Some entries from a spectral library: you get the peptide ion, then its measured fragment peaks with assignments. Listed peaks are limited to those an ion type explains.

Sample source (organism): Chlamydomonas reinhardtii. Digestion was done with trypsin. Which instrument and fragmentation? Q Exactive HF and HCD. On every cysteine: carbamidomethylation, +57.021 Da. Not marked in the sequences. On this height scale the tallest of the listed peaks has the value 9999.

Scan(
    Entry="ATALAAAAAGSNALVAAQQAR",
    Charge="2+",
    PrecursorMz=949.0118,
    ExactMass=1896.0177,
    peak_list=[(175.119, 9762, "y1"), (226.118, 4656, "b3-H2O"), (244.130, 1864, "b3"), (246.157, 1430, "y2"), (256.167, 1811, "internal-ALA"), (286.177, 3049, "internal-TAL"), (357.215, 1948, "b4"), (386.204, 2481, "internal-SNAL"), (410.241, 2400, "b5-H2O"), (428.252, 1750, "b5"), (481.277, 3246, "b6-H2O"), (499.286, 3078, "b6"), (502.276, 1778, "y4"), (552.314, 3462, "b7-H2O"), (570.325, 3237, "b7"), (573.311, 1891, "y5"), (623.355, 1811, "b8-H2O"), (641.365, 2015, "b8"), (644.348, 5284, "y6"), (743.414, 2848, "y7"), (856.503, 1945, "y8"), (1041.579, 2241, "y10"), (1128.618, 2955, "y11"), (1185.633, 9999, "y12"), (1256.675, 7881, "y13"), (1327.711, 6459, "y14"), (1398.739, 4004, "y15"), (1469.777, 3320, "y16")]
)
ID confidence: 90%

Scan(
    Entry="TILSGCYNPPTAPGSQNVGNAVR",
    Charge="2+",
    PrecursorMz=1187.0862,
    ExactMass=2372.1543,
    peak_list=[(175.119, 1167, "y1"), (187.144, 1227, "a2"), (215.139, 1847, "b2"), (296.159, 797, "internal-PPT"), (305.091, 1459, "internal-SGC"), (328.226, 640, "b3"), (345.222, 1149, "y3"), (367.199, 773, "internal-PPTA"), (418.178, 592, "internal-LSGC"), (438.145, 638, "internal-CYN"), (516.285, 1181, "y5"), (732.883, 5722, "y15^2+"), (892.382, 823, "b8-NH3"), (909.404, 1036, "b8"), (1001.511, 611, "y10"), (1098.565, 8227, "y11"), (1169.607, 2262, "y12"), (1367.720, 1931, "y14"), (1447.723, 1091, "y15-NH3"), (1464.755, 9999, "y15"), (1578.772, 915, "y16"), (1579.772, 1050, "y16 13C")]
)
ID confidence: 99%

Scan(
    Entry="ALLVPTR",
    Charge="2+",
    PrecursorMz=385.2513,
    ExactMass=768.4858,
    peak_list=[(157.134, 9999, "a2"), (158.092, 608, "y1-NH3"), (175.119, 9195, "y1"), (185.129, 5811, "b2"), (185.165, 2356, "internal-LV-CO"), (199.181, 607, "internal-LL-CO"), (213.160, 804, "internal-LV"), (227.174, 505, "internal-LL"), (298.212, 1212, "b3"), (356.193, 2134, "y3-NH3"), (373.219, 7048, "y3"), (472.288, 4188, "y4"), (585.372, 7942, "y5")]
)
ID confidence: 95%